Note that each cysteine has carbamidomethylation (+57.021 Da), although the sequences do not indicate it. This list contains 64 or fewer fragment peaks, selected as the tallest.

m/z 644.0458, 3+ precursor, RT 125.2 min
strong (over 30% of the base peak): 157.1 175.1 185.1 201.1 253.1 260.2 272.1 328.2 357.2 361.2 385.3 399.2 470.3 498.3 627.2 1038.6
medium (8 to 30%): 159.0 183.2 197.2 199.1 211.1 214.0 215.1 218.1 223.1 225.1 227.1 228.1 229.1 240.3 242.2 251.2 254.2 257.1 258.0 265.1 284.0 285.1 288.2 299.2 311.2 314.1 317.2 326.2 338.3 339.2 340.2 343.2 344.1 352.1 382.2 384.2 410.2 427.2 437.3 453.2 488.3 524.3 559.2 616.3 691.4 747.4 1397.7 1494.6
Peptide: ALDHLSVRPLEAINLIR
Estimated probability: 99%
Lower-ranked matches: none
Formula: C86H148N26O24
Precursor mass error: -0.2 ppm
Intensity explained: 29%
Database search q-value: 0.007
Protein: Putative gluconeogenesis factor (ybhK, P58585)
Location: 103-119
Organism: Escherichia coli
Fragment ions:
mz,ion
157.1,a2 or y1-H2O
175.1,y1
185.1,b2
201.1,y3 2+
272.1,a3
288.2,y2
384.2,y3-NH3
399.2,y10 3+
437.3,b4
616.3,b11 2+
691.4,y12 2+
747.4,y13 2+
1038.6,y9
1397.7,b13-H2O

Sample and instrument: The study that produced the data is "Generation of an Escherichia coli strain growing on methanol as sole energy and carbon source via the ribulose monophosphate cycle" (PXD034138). The origin of the sample is Escherichia coli. Cell pellets were lysed in 8 M urea by sonication, then reduced (TCEP), alkylated (iodoacetamide) and digested with trypsin. Peptides were desalted on C18 and analysed by nanoLC (M-Class, C18) on an Orbitrap Fusion Lumos. Sample details: material: cells. Peptides were produced with trypsin as the protease. Measurements were performed with Orbitrap Fusion Lumos as the instrument. Fragment tolerance: 0.5 m/z.